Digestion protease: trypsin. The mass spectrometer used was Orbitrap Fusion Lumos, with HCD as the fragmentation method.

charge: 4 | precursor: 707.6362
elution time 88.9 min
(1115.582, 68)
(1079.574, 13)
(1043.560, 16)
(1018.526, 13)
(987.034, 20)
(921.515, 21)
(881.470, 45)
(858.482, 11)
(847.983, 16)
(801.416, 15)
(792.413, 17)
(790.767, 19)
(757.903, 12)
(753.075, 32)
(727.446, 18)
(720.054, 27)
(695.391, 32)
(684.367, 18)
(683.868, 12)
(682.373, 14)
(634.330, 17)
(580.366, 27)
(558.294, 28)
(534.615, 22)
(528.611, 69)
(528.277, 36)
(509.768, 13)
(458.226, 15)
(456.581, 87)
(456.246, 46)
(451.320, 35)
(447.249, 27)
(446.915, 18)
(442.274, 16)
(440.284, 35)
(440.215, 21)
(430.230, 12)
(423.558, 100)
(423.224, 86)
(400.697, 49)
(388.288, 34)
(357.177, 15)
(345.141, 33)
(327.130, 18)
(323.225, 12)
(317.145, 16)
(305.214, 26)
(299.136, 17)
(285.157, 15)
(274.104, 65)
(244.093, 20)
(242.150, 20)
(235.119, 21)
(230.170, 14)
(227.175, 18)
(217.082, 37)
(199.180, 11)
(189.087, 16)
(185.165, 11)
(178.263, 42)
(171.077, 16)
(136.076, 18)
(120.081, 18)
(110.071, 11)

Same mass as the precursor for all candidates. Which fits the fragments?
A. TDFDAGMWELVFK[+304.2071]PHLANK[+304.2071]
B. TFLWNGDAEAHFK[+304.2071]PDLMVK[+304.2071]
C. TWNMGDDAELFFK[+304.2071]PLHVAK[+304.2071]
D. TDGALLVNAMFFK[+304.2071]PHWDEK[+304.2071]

Option D, TDGALLVNAMFFK[+304.2071]PHWDEK[+304.2071]. Matches (b and y ions) = 2 for A, 1 for B, 1 for C and 19 for D.

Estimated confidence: 0.99
Interpreted peaks: 1115.582 = y_6, 274.104 = b_3, 881.470 = y_4, 217.082 = b_2, 451.320 = y_1, 345.141 = b_4, 695.391 = y_3, 753.075 = y_13+++, 558.294 = y_6++, 580.366 = y_2, 720.054 = y_12+++, 305.214 = intact tag, 921.515 = y_9++, 440.215 = b_5-H2O, 242.150 = internal-GAL, 244.093 = internal-DGA, 987.034 = y_10++, 790.767 = y_14+++, 327.130 = b_4-H2O, 727.446 = internal-FFK[+304.2071], 120.081 = imm F, 847.983 = y_8++, 317.145 = a_4, 189.087 = a_2, 357.177 = internal-DGAL, 458.226 = b_5, 285.157 = internal-VNA, 682.373 = y_18++++, 1018.526 = y_5, 509.768 = y_5++, 1079.574 = y_12++, 430.230 = a_5, 110.071 = imm H, 858.482 = internal-MFFK[+304.2071]